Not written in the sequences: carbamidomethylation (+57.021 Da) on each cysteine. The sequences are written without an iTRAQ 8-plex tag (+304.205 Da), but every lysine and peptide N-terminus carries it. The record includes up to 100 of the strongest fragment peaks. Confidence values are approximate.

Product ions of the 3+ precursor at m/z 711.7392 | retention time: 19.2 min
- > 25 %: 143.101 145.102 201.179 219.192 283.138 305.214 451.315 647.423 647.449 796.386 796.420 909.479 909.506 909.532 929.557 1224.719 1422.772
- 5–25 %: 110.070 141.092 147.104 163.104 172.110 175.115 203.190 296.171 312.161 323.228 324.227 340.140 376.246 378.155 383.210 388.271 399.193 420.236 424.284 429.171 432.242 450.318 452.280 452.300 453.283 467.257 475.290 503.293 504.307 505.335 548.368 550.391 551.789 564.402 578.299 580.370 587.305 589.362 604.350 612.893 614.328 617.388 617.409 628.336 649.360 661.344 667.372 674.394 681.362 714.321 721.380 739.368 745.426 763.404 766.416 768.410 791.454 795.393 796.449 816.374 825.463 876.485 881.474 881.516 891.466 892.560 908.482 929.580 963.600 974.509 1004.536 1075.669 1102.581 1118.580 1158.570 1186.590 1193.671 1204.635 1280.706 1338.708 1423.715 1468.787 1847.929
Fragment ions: y1 = 451.32, y2 = 550.39, y3 = 647.45, y3++ = 324.23, y6 = 929.58, y9 = 1224.72, b1 = 452.28, b3 = 667.37, b4 = 796.42, b5 = 909.51, b8 = 1204.64, y9-NH3++ = 604.35, b3-H2O = 649.36, b11-H2O = 1468.79, a1 = 424.28, a5 = 881.52, internal-PPTPGQ = 578.30, whole tag = 305.21
First choice: FSQEIPPTPGQPVK
Confidence: 0.99
PTMs: only the fixed ones; Elemental formula: C84[13C]14H157N23[15N]2O27; Matched intensity: 26%; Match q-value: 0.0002

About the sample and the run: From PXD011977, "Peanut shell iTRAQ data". The sample derives from Arachis hypogaea. Recorded for this sample: run type: fraction series; material: shell; extract: high-pH reversed-phase peptide fraction; itraq channels: mixed treatment conditions. The protein sample was treated with trypsin for digestion. Data acquired on TripleTOF 5600.